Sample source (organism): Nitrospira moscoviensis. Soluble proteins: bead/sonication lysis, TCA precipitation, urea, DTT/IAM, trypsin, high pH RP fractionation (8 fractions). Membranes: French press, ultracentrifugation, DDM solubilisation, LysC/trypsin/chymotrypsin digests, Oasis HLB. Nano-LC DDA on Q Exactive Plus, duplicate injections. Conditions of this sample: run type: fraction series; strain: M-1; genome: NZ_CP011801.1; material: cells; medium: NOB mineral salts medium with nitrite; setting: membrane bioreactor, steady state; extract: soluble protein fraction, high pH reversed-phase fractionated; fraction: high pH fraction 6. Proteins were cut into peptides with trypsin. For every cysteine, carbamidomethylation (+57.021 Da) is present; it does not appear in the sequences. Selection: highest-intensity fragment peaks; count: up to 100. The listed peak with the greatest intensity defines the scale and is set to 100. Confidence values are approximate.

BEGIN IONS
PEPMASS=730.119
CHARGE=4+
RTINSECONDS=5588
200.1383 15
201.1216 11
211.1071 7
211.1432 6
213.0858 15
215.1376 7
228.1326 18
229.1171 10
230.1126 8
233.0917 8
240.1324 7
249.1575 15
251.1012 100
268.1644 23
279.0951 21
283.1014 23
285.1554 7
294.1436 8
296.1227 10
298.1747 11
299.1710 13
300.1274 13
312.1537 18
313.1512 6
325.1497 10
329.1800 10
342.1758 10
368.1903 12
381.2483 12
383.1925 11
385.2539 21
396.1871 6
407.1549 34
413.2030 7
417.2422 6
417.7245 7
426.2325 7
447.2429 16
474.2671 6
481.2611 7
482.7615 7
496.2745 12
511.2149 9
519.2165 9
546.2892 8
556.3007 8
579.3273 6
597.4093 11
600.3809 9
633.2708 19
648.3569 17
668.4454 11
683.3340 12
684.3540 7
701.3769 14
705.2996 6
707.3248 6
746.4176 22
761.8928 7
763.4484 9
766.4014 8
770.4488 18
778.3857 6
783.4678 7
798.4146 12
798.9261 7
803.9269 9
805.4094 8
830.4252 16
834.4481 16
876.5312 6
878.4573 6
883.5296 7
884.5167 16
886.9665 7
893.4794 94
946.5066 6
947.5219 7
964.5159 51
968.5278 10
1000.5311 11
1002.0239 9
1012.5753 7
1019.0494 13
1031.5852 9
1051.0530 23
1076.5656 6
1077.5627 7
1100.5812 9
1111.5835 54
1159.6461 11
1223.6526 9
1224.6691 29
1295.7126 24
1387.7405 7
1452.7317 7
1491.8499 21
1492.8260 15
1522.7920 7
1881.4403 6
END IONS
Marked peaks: [(251.1012, "a2"), (407.1549, "b3"), (1051.0530, "y19^2+"), (385.2539, "y3"), (279.0951, "b2"), (312.1537, "int VDP"), (770.4488, "y7-64"), (228.1326, "int GAV"), (648.3569, "y17^3+"), (834.4481, "y7"), (830.4252, "y14^2+"), (1019.0494, "y19-64^2+"), (1000.5311, "y18^2+"), (298.1747, "int PVT"), (1159.6461, "y10-64"), (329.1800, "int VTGA"), (968.5278, "y18-64^2+"), (1100.5812, "y20^2+"), (600.3809, "y5"), (1223.6526, "y10"), (230.1126, "int TGA"), (766.4014, "y21^3+"), (413.2030, "int DPVT"), (886.9665, "y15^2+"), (417.7245, "y7^2+"), (1522.7920, "y13"), (947.5219, "y8"), (1077.5627, "y9 13C"), (426.2325, "int PVTGA"), (761.8928, "y13^2+"), (1012.5753, "y9-64"), (883.5296, "y8-64"), (878.4573, "y15-17^2+"), (1076.5656, "y9"), (474.2671, "y8^2+")]
Interpretation: DYQVDPVTGAVLHADLFEISM[+15.9949]SKPIR
Estimated confidence: secure, 99%
Elemental formula: C130H205N33O41S
Intensity explained: 36%
Cleavages seen: 16 of 25
Taxon: Nitrospira moscoviensis
Neutral mass: 2916.447 Da
Order not shown by the fragments: D1-Y2, V4-D5, A10-V11, A14-L16, S20-M21, S22-K23, P24-R26
Likely interfering peptide: AVQGNLDPVALFAPLHEIER (3+), giving b3 299.1710, y3 417.2422, y4 546.2892, y7 893.4794, y8 964.5159, y9 1111.5835, y10 1224.6691